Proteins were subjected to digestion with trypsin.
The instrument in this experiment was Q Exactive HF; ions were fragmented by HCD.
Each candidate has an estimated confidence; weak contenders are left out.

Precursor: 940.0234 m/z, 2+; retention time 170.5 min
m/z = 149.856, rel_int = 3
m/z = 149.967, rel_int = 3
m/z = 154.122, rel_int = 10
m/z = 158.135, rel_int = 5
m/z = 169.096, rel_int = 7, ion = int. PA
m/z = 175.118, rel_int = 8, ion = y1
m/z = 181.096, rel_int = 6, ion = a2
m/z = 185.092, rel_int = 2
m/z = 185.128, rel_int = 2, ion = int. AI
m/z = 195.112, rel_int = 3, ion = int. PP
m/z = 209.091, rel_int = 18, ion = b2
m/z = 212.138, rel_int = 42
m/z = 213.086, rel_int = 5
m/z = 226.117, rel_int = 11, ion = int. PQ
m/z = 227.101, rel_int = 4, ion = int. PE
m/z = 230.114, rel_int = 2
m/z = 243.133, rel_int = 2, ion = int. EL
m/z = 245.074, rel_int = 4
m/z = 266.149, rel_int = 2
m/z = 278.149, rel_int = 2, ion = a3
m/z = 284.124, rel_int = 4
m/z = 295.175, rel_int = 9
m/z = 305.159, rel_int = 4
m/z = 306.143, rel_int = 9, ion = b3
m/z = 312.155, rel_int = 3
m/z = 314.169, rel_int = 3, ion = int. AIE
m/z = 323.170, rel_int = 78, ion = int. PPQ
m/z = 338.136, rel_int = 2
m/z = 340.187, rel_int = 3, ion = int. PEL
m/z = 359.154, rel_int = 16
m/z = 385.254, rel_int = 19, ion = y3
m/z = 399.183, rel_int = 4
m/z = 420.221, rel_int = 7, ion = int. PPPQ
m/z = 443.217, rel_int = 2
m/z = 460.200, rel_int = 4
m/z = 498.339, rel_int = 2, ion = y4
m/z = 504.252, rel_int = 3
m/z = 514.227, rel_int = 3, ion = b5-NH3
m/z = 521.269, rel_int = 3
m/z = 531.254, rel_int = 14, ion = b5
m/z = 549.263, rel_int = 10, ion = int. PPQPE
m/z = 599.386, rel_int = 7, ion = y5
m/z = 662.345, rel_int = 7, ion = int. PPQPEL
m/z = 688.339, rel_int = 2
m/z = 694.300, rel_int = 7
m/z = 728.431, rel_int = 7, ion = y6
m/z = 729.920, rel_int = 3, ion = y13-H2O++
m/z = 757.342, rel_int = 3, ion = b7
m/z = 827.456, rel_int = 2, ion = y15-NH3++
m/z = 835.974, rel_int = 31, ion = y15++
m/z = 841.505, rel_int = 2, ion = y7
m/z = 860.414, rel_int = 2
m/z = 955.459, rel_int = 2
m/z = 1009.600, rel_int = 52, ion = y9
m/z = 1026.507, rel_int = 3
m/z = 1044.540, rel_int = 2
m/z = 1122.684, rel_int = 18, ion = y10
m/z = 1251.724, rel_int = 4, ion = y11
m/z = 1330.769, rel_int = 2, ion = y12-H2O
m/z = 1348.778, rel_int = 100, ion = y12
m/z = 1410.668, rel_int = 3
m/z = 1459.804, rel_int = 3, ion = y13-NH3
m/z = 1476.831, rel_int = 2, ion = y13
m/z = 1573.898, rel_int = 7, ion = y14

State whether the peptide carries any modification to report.
Yes. Mods: cyclisation to pyroglutamate on the N-terminus.

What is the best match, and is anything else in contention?
* [Gln->pyro-Glu]-QPPPQPELPAIETLPLR, probability 0.99

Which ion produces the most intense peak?
Ion y12 is the peak at m/z 1348.778: the last 12 residues (PELPAIETLPLR), charge 1+.